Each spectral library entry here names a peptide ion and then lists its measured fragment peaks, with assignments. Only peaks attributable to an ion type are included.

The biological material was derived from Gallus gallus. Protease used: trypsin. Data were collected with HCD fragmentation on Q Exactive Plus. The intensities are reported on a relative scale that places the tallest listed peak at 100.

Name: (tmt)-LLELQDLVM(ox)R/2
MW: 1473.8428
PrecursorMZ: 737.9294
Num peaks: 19
112.087 2 Imm-R-NH3
157.109 2 y1-H2O
158.092 2 y1-NH3
175.119 10 y1
230.170 27 cleaved tag
315.259 7 a1
343.254 10 b1
456.335 4 b2
470.309 12 y4-CH4SO
534.304 2 y4
585.378 7 b3
698.468 3 b4
705.929 100 parent-CH4SO 2+
713.390 2 y6-CH4SO
728.926 3 parent-H2O 2+
941.549 19 b6
955.518 3 y8-CH4SO
1054.631 4 b7
1068.599 6 y9-CH4SO
Posterior probability: 0.99